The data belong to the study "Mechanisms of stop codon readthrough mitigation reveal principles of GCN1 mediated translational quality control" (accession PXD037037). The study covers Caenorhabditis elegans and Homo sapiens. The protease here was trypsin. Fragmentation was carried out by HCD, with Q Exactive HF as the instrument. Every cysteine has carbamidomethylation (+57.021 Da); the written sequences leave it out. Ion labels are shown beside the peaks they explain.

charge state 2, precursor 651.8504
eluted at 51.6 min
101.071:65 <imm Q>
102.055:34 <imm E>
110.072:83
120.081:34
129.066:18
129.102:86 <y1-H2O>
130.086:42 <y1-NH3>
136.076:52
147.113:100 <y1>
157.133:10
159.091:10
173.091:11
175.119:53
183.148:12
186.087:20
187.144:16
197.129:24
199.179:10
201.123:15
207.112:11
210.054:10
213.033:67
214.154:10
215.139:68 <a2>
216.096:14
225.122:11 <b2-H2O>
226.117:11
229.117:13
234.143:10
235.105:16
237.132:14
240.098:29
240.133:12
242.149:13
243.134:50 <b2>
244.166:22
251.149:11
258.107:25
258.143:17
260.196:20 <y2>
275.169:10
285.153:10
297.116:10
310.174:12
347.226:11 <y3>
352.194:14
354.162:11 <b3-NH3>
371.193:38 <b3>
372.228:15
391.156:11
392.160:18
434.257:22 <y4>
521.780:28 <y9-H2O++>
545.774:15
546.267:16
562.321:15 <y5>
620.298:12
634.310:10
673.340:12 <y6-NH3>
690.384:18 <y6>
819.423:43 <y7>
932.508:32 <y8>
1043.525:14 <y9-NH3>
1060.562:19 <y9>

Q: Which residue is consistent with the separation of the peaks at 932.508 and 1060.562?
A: The residue matching the gap of 128.054 is glutamine (Q), residue mass 128.059.

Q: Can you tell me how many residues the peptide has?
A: Peptide length = 11 residues.

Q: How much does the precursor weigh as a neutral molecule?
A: Neutral mass = 2 × (m/z − 1.00728) = 1301.686 Da.

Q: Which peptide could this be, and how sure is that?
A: IEQLEQQSSLK
Confidence: 0.99
Also possible: none close

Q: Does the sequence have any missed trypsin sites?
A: No.

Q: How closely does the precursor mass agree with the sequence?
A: Taking 651.8486 as the calculated m/z, the error equals +2.7 ppm.